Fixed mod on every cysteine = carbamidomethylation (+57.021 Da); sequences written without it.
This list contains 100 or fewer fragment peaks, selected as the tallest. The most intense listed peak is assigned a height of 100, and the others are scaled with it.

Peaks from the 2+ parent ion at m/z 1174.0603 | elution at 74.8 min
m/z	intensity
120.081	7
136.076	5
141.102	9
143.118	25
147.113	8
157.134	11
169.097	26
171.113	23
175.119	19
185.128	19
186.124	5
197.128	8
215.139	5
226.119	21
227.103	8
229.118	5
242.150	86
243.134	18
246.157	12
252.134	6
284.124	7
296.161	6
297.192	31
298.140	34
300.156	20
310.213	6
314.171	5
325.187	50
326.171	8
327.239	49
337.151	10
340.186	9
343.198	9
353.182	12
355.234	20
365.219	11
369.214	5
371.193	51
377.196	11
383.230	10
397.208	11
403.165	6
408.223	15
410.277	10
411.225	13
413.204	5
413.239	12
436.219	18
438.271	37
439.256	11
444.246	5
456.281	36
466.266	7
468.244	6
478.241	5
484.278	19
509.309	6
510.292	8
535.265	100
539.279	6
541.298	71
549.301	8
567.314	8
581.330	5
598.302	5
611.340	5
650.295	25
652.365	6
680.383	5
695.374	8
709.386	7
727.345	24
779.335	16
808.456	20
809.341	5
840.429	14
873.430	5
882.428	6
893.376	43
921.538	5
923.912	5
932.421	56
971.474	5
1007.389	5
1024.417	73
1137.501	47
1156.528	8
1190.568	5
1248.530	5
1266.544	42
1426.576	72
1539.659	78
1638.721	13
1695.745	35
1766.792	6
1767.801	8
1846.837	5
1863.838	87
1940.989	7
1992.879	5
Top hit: LAGLEPAGVLCEIMNEDGTMAR
Chance of being right: 99%
Modifications: only the fixed ones | Calculated monoisotopic mass: 2346.1018 Da | Mass error: +1.8 ppm | Share of listed intensity explained: 76% | Backbone bonds with an ion: 20 of 21 | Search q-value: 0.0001 | Protein: Riboflavin biosynthesis protein RibBA (ribBA, A0A857DHS9) | Taxon: Dehalobacter restrictus | Observed mass: 2346.106 Da
Fragment assignments: 535.265 is y5, 1863.838 is y17, 242.150 is b3, 1539.659 is y13, 1024.417 is y9, 1426.576 is y12, 932.421 is y17++, 371.193 is AGLE internal, 325.187 is PAGV internal, 327.239 is a4, 1137.501 is y10, 893.376 is y8, 1266.544 is y11, 438.271 is PAGVL internal, 456.281 is a5, 1695.745 is y15, 298.140 is EPA internal, 169.097 is PA internal, 143.118 is GL-CO internal, 650.295 is y6, 171.113 is GL internal, 226.119 is PAG internal, 355.234 is b4, 808.456 is b9, 300.156 is GLE internal, 484.278 is b5, 185.128 is b2, 175.119 is y1, 243.134 is LE internal, 779.335 is y7, 411.225 is LEPA internal, 1638.721 is y14, 246.157 is y2, 397.208 is GLEP internal, 377.196 is y3, 157.134 is a2, 141.102 is PA-CO internal, 340.186 is LEP internal, 227.103 is EP internal, 1767.801 is y16 13C, 709.386 is b8, 466.266 is b5-H2O, 652.365 is b7, 1766.792 is y16, 403.165 is LCE internal, 215.139 is LE-CO internal, 478.241 is y4, 921.538 is b10, 1992.879 is y18, 1248.530 is y11-H2O, 923.912 is y17-NH3++, 581.330 is b6, 1007.389 is y9-NH3, 598.302 is PAGVLC internal

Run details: In terms of species, the sample is from Dehalobacter restrictus. Protease for the digest: trypsin. Acquisition details: instrument Orbitrap Exploris 480, fragmentation HCD.